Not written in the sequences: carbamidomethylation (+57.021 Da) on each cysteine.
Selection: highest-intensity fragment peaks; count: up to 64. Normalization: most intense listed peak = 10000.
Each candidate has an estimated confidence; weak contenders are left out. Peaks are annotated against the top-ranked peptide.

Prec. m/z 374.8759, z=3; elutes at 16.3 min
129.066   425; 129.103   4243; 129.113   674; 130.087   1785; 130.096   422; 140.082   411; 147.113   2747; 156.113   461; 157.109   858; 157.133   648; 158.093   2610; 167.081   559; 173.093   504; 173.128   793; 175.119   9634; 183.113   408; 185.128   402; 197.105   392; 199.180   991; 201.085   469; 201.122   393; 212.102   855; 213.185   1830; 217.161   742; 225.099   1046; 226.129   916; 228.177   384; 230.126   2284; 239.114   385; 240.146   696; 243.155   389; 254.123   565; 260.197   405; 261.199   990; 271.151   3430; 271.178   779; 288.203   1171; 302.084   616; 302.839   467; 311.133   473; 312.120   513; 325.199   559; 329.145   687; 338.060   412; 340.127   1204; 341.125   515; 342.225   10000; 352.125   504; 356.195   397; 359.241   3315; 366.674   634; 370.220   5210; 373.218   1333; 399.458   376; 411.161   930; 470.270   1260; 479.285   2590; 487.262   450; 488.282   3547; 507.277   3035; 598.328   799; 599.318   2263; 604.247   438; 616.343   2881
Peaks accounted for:
- a3, 342.225
- y1, 175.119
- b3, 370.220
- y4, 488.282
- b2, 271.151
- y3, 359.241
- b4, 507.277
- y5, 616.343
- y1-NH3, 158.093
- a4, 479.285
- y5-NH3, 599.318
- y4-H2O, 470.270
- y2, 288.203
- y1-H2O, 157.109
- y5-H2O, 598.328
- y2-NH3, 271.178
- int(QEA), 329.145
- a1, 129.113
- int(AL-CO), 157.133
- b2-NH3, 254.123
- int(EA-CO), 173.093
- int(QEA-H2O), 311.133
- int(EA), 201.085
- int(AL), 185.128
- a2, 243.155
Candidates, best first:
  RNVHQEALR: 0.99
Chemical formula: C46H79N19O14; Intensity explained: 63%; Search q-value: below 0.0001; Source protein: Dihydroorotase (pyrC, B4EYX5); Residues: 229-237; Neutral mass: 1121.606 Da; Order not fixed by the main ion series: R1-N2

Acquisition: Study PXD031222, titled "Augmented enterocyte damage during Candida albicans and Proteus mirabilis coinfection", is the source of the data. Species in the dataset: Candida albicans and Proteus mirabilis HI4320. Sample conditions: strain: HI4320; medium: KBM cell culture medium; treatment: none (unconditioned medium); time: 5 h. The proteins had been digested by trypsin. Measured on Q Exactive HF.